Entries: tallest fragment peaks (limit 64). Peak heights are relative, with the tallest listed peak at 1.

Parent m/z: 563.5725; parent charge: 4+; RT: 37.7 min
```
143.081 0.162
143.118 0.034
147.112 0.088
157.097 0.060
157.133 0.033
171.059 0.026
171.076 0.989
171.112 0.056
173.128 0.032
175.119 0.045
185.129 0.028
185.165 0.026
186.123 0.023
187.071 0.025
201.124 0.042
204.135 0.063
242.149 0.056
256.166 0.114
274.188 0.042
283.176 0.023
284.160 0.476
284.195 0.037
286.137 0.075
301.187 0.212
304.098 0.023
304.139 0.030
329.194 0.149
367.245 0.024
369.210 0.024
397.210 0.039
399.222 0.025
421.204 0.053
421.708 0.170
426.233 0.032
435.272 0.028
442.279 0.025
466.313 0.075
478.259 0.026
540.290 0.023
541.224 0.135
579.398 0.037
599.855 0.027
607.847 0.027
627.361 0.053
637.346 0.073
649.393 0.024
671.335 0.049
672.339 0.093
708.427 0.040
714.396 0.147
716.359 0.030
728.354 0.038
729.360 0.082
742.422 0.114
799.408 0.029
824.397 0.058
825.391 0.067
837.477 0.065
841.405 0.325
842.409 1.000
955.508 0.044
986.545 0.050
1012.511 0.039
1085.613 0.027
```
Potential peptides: {"RPLVIEEVTPRPVQPHEVR": 0.90}
Chemical formula: C100H167N31O28 | Calculated monoisotopic mass: 2250.2597 Da | Precursor mass error: +0.5 ppm | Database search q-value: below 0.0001 | Neutral mass: 2250.261 Da | Order taken from the database: R1-L3, V8-T9, P10-Q14, H16-E17
Ions assigned: 175.119 y1 | 274.188 y2 | 367.245 b3 | 466.313 b4 | 540.290 y4 | 579.398 b5 | 607.847 y10²⁺ | 637.346 y5 | 837.477 b7

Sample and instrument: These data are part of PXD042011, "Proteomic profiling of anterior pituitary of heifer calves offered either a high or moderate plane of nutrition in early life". Species sampled: Bos taurus. The sample: material: anterior pituitary; time: 21 weeks of age. Digest: trypsin. Fragment spectra were generated by HCD and measured on Q Exactive HF.